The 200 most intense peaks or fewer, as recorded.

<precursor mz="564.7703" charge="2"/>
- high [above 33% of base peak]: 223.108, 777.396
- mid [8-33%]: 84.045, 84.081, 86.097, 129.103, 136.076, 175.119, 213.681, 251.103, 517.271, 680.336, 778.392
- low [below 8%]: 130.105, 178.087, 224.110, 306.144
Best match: SYTPYENVR - confident
Molecular formula: C50H73N13O17; Precursor error: +1.2 ppm; Source protein: Oligopeptidase B (DC432_02015, A0A2T7WWQ9); Protein positions: 620-628; Residues the ladder does not order: S1-Y2, E6-V8
Fragment assignments: a2 223.108, y6 777.396, y1 175.119, b2 251.103, Y immonium 136.076, y6 isotope 778.392, y5 680.336, y4 517.271, E-H2O immonium 84.045, a2 isotope 224.110

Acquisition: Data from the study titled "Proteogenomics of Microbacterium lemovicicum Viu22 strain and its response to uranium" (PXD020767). Sampled organism(s): Microbacterium sp. LEw-1055. Sample conditions: strain: Viu22. Peptides were generated by digestion with trypsin. Instrument of acquisition: Q Exactive HF.